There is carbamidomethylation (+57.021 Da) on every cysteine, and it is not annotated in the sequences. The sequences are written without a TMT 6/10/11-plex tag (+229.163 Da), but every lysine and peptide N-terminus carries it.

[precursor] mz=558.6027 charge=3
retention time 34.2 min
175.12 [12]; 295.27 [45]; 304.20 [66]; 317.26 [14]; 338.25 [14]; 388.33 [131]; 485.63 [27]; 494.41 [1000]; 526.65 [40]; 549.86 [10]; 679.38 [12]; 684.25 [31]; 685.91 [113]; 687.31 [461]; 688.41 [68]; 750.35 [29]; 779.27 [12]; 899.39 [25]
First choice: SPSADPDADREER (very high, 99%)
Modifications: only the fixed ones; Chemical formula: C64[13C]4H109N20[15N]O28; Explained intensity: 93%; Bonds covered: 6 of 12; Precursor neutral mass: 1672.786 Da; Order taken from the database: P2-D5, P6-D7, A8-D9, R10-E11
Ion assignments: 175.12 y1, 304.20 y2, 295.27 y4++, 388.33 y6++, 494.41 y8++, 317.26 b1, 687.31 b5, 899.39 b7, 685.91 b11++, 750.35 b12++, 688.41 b5 iso1

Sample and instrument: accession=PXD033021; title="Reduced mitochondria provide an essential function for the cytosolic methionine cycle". Material from Paratrimastix pyriformis was analysed. Experimental condition: material: cells; tmt channels: differential centrifugation subcellular fractions (LOPIT). Digestion of the proteins employed trypsin. Note that the data were acquired on Orbitrap Fusion with CID fragmentation. The fragment scans are low resolution (about ±0.5 m/z).